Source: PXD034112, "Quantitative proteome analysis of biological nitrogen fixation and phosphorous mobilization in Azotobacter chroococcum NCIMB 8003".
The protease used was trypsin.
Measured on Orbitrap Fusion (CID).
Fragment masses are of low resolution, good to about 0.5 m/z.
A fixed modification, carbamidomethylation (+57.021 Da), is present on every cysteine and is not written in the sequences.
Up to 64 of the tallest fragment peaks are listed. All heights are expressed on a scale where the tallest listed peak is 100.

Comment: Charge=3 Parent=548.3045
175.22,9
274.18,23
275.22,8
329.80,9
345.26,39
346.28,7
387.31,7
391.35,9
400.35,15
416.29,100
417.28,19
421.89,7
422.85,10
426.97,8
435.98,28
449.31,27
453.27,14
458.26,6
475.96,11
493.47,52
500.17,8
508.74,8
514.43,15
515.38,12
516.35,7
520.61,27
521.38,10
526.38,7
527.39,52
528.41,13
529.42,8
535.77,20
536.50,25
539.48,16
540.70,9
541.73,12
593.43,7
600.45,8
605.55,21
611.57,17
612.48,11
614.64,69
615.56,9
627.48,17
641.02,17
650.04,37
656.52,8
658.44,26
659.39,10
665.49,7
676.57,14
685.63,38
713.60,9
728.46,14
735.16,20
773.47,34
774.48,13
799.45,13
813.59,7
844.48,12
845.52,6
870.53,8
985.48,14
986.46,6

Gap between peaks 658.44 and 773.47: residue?
A residue mass of 115.03, that of aspartate (D), matches the observed gap of 115.03.

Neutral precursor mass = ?
(m/z − 1.00728) × 3 = 1641.892 Da.

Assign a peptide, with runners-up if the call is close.
AKQADLTAADLEAAVR (high)

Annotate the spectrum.
175.22 is y1; 274.18 is y2; 329.80 is y6++; 345.26 is y3; 387.31 is y7++; 391.35 is b8-H2O++; 400.35 is b8++; 416.29 is y4; 417.28 is y4 M+1; 422.85 is y8++; 426.97 is b9-H2O++; 435.98 is b9++; 458.26 is y9++; 493.47 is b10++; 508.74 is y10++; 514.43 is b5; 527.39 is y5-H2O; 528.41 is y5-H2O M+1; 605.55 is b12-H2O++; 614.64 is b12++; 627.48 is b6; 641.02 is b13-H2O++; 650.04 is b13++; 658.44 is y6; 659.39 is y6 M+1; 676.57 is b14-H2O++; 685.63 is b14++; 728.46 is b7; 735.16 is b15++; 773.47 is y7; 774.48 is y7 M+1; 799.45 is b8; 844.48 is y8; 845.52 is y8 M+1; 870.53 is b9; 985.48 is b10; 986.46 is b10 M+1

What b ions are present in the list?
b5, b6, b7, b8, b9, b10, b12, b13, b14 and b15.

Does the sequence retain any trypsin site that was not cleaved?
The missed-cleavage count is 1, with no cut after K2.

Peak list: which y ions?
y1, y2, y3, y4, y6, y7, y8, y9 and y10.